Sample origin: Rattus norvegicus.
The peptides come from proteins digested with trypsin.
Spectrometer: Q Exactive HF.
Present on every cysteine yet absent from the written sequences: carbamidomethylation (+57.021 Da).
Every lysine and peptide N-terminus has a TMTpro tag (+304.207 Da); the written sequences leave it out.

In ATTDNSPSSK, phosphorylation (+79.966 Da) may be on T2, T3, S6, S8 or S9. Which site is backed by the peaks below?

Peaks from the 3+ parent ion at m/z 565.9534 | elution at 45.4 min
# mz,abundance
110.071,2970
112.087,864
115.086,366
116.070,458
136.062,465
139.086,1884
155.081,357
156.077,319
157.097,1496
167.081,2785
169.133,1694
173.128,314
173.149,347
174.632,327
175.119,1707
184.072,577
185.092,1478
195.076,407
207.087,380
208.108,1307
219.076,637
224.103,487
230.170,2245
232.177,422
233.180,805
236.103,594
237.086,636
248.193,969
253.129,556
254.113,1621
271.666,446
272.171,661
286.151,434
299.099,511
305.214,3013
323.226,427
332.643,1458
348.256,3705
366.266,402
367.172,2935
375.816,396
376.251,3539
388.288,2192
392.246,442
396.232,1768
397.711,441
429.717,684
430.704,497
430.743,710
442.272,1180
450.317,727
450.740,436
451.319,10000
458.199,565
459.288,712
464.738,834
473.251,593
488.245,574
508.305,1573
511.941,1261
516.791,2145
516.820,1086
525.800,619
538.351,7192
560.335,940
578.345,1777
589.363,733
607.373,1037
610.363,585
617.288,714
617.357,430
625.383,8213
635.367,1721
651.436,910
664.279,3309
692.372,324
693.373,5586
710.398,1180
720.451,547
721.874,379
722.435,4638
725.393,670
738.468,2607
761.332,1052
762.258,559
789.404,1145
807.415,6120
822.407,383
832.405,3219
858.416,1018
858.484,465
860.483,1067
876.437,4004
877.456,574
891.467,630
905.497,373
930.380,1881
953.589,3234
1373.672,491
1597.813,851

S6 carries the modification: ATTDNS(+79.97)PSSK. When tested against y3 at 625.383 and y4 at 722.435, the placement at S6 holds and the placement at S8 does not. Supporting ion data: b3 at 578.345, b4 at 693.373 and b5 at 807.415. Fit: S6, not T3. There is a fit between y2 at 538.351, y3 at 625.383 and y4 at 722.435 and S6, and none between y2 at 538.351, y3 at 625.383 and y4 at 722.435 and S9.

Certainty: 99%
Peaks accounted for: {"451.319": "y1", "625.383": "y3", "538.351": "y2", "807.415": "b5", "693.373": "b4", "722.435": "y4", "876.437": "b6-H3PO4", "348.256": "a1", "376.251": "b1", "305.214": "whole tag", "167.081": "int. PS-H2O", "578.345": "b3", "396.232": "y5-H3PO4++", "157.097": "int. PS-CO", "185.092": "int. PS", "789.404": "b5-H2O", "607.373": "y3-H2O", "560.335": "b3-H2O", "459.288": "b2-H2O", "905.497": "y6-H3PO4"}